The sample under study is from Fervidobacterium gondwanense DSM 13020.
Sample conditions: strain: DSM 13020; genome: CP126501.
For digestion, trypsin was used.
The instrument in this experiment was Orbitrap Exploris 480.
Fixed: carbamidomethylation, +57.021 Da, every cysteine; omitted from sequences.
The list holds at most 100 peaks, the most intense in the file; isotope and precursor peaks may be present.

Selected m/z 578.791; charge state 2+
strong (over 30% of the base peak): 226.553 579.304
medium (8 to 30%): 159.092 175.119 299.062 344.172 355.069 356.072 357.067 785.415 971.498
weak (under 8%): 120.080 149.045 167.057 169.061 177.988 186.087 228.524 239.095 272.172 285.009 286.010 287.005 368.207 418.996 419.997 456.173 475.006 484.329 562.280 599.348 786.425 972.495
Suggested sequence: GQWGEDIVPR
Assignment confidence: confident
Mods: none
Bonds covered: 6 of 9
Source protein: Beta-glucosidase (SAMN02745226_00449, A0A1M7S474)
Residues: 416-425
Taxon: Fervidobacterium gondwanense
Residues the ladder does not order: G1-Q2, G4-E5, I7-V8
Annotated peaks: 159.092 = immonium W, 169.061 = b2-NH3, 175.119 = y1, 186.087 = b2, 272.172 = y2, 344.172 = a3, 484.329 = y4, 599.348 = y5, 785.415 = y7, 786.425 = y7 13C, 971.498 = y8, 972.495 = y8 13C